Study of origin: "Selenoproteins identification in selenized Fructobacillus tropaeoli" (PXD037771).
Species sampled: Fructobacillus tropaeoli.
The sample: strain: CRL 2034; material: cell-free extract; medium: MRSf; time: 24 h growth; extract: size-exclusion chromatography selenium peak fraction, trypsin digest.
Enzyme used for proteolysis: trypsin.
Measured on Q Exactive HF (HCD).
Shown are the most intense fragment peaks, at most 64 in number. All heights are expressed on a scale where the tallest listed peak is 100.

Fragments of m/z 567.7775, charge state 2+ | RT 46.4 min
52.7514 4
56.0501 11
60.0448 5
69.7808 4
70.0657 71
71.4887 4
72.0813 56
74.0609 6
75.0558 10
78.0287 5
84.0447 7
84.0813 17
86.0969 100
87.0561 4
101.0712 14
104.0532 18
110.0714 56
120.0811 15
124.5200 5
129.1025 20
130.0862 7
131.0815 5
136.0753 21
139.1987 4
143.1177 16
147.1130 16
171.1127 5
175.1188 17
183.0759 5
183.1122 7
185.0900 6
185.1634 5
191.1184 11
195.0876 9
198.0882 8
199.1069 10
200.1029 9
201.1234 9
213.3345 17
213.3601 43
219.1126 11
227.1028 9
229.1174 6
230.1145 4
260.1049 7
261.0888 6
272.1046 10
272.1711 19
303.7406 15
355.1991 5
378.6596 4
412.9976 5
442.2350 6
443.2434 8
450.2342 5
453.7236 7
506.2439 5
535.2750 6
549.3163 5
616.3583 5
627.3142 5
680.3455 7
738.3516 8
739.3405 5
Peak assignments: 147.1130 is y1+ +K, 450.2342 is y4+ +GM[+15.9949]V, 680.3455 is y6+ +MV, 453.7236 is y8++ +PE, 229.1174 is b2+ +LD, 129.1025 is y1-H2O+, 130.0862 is y1-NH3+, 201.1234 is a2+, 70.0657 is P immonium, 72.0813 is V immonium, 84.0447 is E-H2O immonium, 84.0813 is K-NH3 immonium, 86.0969 is L/I immonium, 104.0532 is M immonium
Leading candidate: LDPEMVGM[+15.9949]VK
Estimated confidence: 80%
Next best: LDPEM[+15.9949]VGMVK - 10%
The site of the modification is ambiguous.
Protein match: DEAD-box ATP-dependent RNA helicase CshB (cshB, A0A3F3H6S0)
Residues: 399-408
Organism: Fructobacillus tropaeoli
Observed mass: 1133.540 Da